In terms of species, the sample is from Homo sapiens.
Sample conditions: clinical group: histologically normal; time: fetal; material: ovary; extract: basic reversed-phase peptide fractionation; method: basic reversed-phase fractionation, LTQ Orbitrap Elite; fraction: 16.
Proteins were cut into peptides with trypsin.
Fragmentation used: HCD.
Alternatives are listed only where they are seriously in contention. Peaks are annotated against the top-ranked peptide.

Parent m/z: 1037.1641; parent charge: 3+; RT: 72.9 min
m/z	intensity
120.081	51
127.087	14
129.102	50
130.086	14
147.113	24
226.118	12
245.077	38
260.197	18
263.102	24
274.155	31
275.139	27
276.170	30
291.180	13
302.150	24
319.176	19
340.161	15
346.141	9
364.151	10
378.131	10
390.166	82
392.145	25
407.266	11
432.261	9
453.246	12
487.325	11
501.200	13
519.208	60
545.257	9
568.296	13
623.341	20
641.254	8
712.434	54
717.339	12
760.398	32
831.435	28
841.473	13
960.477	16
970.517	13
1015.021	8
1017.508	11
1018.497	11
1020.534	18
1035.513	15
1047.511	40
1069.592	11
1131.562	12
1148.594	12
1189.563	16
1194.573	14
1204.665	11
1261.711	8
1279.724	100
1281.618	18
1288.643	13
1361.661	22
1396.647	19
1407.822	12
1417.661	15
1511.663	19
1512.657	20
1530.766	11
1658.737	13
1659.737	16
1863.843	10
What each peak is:
147.11	y1
260.20	y2
407.27	y3
623.34	y5
760.40	y6
831.44	y7
960.48	y8
1047.51	y9
1194.57	y10
1281.62	y11
1396.65	y12
1511.66	y13
1658.74	y14
319.18	b2
432.26	b3
1035.51	b9
1148.59	b10
129.10	y1-H2O
130.09	y1-NH3
302.15	b2-NH3
1017.51	b9-H2O
1131.56	b10-NH3
291.18	a2
346.14	internal FSE-H2O
364.15	internal FSE
378.13	internal FDD
120.08	immonium F
1512.66	y13+i
1659.74	y14+i
Ranked matches: {"[+43.0058]-KFISDKDASIVGFFDDSFSEAHSEFLK": "98%"}
Formula: C142H205N33O46
Calculated mass: 3108.4716 Da
Mass error: -0.4 ppm
Explained intensity: 42%
Protein's organism: Homo sapiens